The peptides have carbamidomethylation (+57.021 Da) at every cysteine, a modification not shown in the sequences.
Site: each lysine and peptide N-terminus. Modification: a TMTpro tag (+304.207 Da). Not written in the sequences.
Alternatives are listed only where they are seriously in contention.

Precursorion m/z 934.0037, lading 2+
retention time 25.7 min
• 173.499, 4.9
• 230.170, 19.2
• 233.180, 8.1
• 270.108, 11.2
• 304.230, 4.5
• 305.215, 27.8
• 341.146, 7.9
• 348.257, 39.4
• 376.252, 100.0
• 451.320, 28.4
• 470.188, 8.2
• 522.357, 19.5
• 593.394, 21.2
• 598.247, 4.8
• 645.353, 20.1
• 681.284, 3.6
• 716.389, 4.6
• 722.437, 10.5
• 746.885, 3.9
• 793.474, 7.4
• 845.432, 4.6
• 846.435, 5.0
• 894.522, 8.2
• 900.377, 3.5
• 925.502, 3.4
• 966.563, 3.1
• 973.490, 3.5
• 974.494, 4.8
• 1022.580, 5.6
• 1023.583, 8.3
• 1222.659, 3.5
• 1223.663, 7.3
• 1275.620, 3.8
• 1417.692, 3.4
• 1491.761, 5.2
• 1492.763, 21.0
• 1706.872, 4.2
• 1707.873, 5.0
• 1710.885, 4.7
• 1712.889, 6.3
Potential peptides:
#1 APGDAEGATAEAAK (confident)
PTMs: only the fixed ones
Calculated mass: 1865.9980 Da
Precursor mass error: -2.8 ppm
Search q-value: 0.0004
Source protein: Cortactin-binding protein 2 (Cttnbp2, Q2IBD4)
Residues: 15-28
Precursor neutral mass: 1865.993 Da
Order not shown by the fragments: P2-D4, G7-A8
Fragment matches:
ion	m/z
internal-PGD	270.108
tag ion	305.215
internal-PGDA	341.146
a1	348.257
b1	376.252
y1	451.320
internal-PGDAE	470.188
y2	522.357
y3	593.394
b4	645.353
b5	716.389
y4	722.437
y5	793.474
b6	845.432
b6 isotope	846.435
y6	894.522
precursor-NH3++	925.502
b8	973.490
y8	1022.580
y10	1222.659
y13	1491.761

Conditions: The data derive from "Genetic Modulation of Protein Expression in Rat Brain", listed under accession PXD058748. The sample was taken from Rattus norvegicus. Proteins were subjected to digestion with trypsin. Fragmentation by HCD; spectra measured on Orbitrap Fusion.